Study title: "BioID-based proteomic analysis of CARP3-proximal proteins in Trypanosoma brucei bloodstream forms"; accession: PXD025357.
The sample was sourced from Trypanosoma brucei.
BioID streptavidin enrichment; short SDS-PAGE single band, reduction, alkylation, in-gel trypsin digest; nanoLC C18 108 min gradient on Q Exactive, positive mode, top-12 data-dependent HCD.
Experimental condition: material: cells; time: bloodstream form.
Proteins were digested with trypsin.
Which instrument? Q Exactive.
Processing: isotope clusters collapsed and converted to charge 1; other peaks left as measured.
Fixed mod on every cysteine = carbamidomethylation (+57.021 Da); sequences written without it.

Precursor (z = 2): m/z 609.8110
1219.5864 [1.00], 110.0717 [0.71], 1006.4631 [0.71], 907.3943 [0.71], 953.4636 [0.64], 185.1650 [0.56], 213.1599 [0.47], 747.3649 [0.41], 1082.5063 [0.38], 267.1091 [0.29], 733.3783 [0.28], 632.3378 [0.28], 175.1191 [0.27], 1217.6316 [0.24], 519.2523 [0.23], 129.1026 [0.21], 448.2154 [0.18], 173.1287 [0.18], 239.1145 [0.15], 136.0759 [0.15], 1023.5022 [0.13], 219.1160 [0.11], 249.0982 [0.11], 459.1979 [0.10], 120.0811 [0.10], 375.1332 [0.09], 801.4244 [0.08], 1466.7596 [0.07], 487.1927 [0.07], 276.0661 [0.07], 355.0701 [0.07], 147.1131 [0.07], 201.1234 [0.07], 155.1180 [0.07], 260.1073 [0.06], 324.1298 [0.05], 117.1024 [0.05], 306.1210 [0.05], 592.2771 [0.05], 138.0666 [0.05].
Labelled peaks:
- 175.1191: y1 +R
- 448.2154: y4 +GSE
- 519.2523: y5 +A
- 632.3378: y6 +L
- 747.3649: y7 +D
- 907.3943: y8 +C
- 1006.4631: y9 +V
- 213.1599: b2 +LV
- 185.1650: a2
- 375.1332: internal VCD
Best hit: LVVCDLAGSER
Assignment confidence: high, 99%
Formula: C50H87N15O18S | Precursor mass error: +0.0 ppm | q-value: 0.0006 | Protein: Kinesin-like protein (Tb06.28P18.680, Q585N4) | Neutral mass: 1217.607 Da | Stretches of unproven order: L1-V2, G8-E10